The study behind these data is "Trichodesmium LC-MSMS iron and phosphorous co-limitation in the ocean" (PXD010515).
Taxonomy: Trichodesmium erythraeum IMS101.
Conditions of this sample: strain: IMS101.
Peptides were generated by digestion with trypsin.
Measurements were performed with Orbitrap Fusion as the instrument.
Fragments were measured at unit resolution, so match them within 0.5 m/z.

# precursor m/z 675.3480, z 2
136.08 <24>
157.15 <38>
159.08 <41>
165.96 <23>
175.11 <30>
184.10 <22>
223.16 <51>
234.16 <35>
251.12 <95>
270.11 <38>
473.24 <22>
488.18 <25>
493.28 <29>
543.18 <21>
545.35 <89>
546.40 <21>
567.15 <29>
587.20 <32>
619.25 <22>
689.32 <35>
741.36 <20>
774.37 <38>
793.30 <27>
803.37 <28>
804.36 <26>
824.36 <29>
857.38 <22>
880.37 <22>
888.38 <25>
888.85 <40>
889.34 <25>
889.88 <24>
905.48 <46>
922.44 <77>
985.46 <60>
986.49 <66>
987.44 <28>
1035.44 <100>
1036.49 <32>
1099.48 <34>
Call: IHIETSSM(ox)LFR
Estimated confidence: 99%
Next best: n/a
PTMs: oxidation on M8 | Intensity explained: 28% | Source protein: Sulfatase-modifying factor enzyme domain-containing protein (Tery_0090, Q11A78) | Neutral mass: 1348.681 Da | Order taken from the database: T5-F10
Ions assigned: 251.12 -> b(2)+, 986.49 -> y(8)+, 223.16 -> a(2)+, 157.15 -> y(1)-H2O+, 1099.48 -> y(9)+, 175.11 -> y(1)+, 493.28 -> b(4)+, 987.44 -> y(8)+ M+1, 857.38 -> y(7)+, 619.25 -> y(10)++